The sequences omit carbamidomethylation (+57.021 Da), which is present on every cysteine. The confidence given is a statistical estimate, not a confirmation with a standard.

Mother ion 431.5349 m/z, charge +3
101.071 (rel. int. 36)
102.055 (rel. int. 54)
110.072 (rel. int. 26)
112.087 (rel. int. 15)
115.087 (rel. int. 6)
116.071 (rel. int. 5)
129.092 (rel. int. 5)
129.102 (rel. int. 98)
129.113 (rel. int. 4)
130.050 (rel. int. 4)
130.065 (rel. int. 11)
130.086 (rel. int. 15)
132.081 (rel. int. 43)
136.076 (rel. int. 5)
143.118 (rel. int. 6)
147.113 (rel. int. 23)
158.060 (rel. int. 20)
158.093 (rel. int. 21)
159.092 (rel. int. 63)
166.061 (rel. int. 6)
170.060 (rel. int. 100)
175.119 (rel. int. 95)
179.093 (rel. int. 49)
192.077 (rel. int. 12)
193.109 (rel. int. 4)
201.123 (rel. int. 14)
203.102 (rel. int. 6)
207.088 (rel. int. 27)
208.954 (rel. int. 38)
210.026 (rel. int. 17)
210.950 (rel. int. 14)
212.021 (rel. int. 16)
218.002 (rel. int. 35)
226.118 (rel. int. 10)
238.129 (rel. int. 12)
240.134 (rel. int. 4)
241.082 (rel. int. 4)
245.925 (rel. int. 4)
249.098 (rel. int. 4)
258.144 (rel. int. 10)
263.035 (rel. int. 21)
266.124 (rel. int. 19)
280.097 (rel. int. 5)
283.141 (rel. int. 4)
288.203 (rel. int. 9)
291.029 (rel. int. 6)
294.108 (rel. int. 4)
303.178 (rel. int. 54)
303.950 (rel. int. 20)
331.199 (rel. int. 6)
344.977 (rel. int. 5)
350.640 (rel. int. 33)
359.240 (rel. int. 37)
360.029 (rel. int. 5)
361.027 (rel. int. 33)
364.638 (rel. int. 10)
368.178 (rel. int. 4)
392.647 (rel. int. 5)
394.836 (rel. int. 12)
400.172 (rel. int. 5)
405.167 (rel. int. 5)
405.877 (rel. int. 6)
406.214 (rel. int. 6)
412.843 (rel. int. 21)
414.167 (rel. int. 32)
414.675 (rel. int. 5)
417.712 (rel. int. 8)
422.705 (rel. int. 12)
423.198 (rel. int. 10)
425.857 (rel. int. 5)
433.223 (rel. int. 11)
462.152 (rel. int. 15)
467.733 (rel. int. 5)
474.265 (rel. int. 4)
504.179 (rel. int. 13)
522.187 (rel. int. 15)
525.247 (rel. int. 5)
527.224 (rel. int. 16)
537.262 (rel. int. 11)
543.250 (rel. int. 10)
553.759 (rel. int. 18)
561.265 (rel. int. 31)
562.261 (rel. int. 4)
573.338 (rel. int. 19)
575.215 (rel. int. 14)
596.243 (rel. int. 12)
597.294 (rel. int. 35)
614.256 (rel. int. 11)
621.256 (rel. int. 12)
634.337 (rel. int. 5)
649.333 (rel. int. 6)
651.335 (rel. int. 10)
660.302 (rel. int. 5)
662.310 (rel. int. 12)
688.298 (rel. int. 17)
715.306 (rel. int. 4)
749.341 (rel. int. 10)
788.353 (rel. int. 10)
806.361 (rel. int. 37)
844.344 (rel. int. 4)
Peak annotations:
175.119  y1+ +R
303.178  y3+ +GA
561.265  y5+ +EE
662.310  y6+ +T
749.341  y7+ +S
806.361  y8+ +G
467.733  y9++ +K
525.247  y10++ +D
553.759  y11++ +G
158.093  y1-NH3+
543.250  y5-H2O+
788.353  y8-H2O+
527.224  b5-NH3+
614.256  b6-NH3+
715.306  b7-NH3+
844.344  b8-NH3+
425.857  precursor-NH3+++
102.055  E immonium
112.087  R-NH3 immonium
129.113  R immonium
159.092  W immonium
Possible identities:
1. WGDKGSTEEGAR (prob. 0.99)
Elemental formula: C53H81N17O21
Explained intensity: 28%
Neutral mass: 1291.583 Da
Order not shown by the fragments: G10-A11

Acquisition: Source organism: Homo sapiens. The sample: material: HDL from plasma; clinical group: hemodialysis, non-diabetic. Digestion protease: trypsin. The instrument was Q Exactive.